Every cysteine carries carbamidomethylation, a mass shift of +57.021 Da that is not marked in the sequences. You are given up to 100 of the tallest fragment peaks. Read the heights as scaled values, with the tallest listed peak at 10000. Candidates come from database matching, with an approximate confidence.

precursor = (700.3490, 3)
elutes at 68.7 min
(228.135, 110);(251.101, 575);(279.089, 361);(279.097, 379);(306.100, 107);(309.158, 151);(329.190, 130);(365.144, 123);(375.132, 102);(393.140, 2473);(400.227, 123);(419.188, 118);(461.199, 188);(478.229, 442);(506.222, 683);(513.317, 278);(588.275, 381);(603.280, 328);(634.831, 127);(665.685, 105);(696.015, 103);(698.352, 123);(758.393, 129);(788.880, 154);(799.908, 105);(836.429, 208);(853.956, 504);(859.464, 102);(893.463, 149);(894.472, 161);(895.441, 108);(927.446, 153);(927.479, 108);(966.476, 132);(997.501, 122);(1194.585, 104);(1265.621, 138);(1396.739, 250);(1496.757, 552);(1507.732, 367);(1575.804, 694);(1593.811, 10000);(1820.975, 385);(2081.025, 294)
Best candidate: DYNIPTQNFLGHADIAPGR
Confidence: 0.99
Precursor error: +0.9 ppm; Intensity explained: 84%; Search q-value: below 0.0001; Neutral mass: 2098.025 Da; Order not shown by the fragments: D1-Y2, Q7-L10, H12-D14, P17-R19
Ion assignments: y15 1593.811; b3 393.140; y15-H2O 1575.804; b4 506.222; a2 251.101; y14 1496.757; y16^2+ 853.956; a4 478.229; y17 1820.975; int PTQNF 588.275; b2 279.097; b5 603.280; y5 513.317; y8 836.429; y9 iso1 894.472; y9 893.463; y3 329.190; a3 365.144; y4 400.227; y13^2+ 698.352; int NI 228.135; b3-H2O 375.132

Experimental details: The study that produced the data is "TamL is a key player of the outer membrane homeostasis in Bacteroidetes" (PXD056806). Sample: Flavobacterium johnsoniae. Experimental condition: medium: CYE medium. For digestion, trypsin was used. Mass spectrometer: timsTOF Pro.